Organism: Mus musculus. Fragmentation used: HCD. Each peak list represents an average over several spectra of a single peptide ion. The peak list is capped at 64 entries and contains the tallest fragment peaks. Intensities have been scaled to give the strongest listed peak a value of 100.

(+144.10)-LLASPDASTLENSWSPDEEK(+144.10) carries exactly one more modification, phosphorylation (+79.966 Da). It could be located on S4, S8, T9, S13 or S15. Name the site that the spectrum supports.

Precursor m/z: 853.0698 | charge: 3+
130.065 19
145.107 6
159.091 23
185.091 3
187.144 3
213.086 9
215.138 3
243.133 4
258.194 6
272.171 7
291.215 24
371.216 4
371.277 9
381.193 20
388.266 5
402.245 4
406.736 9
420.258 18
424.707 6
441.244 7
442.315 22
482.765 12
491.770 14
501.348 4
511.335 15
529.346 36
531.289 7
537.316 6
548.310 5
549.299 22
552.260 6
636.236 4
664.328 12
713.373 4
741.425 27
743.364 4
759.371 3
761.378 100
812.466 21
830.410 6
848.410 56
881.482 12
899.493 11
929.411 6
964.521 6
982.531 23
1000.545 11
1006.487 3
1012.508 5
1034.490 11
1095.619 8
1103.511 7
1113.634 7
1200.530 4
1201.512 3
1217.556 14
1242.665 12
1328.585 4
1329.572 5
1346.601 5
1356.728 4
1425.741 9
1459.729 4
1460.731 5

It is S13, and not S15, that fits y6^2+ at 424.707, y6 at 848.410 and y7 at 1034.490. S13 fits b9 at 1000.545, b10 at 1113.634 and b11 at 1242.665; the alternative, T9, fails to. Agreement with b8 at 899.493, b9 at 1000.545 and b11 at 1242.665 is found for S13 but not for S8. Assigned site S13: (+144.10)-LLASPDASTLENS(+79.97)WSPDEEK(+144.10).

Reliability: 0.98
Annotated peaks:
761.38 → y5
848.41 → y6
529.35 → b4
741.43 → b6
291.22 → y1
982.53 → b9-H2O
159.09 → imm(W)
549.30 → y3
442.32 → b3
812.47 → b7
381.19 → y5^2+
420.26 → y2
511.34 → b4-H2O
1217.56 → y9-H3PO4
664.33 → y4
1242.67 → b11
881.48 → b8-H2O
899.49 → b8
1034.49 → y7
1000.55 → b9
1425.74 → b13-H3PO4
213.09 → int PD
371.28 → b2
1095.62 → b10-H2O
1103.51 → y8-H3PO4
531.29 → y3-H2O
1113.63 → b10
258.19 → b1
424.71 → y6^2+
552.26 → y8-H3PO4^2+
145.11 → intact tag
830.41 → y6-H2O
1346.60 → y10-H3PO4
402.25 → y2-H2O
243.13 → int LE
743.36 → y5-H2O
1356.73 → b12
501.35 → a4
215.14 → int TL
187.14 → int TL-CO
185.09 → int SP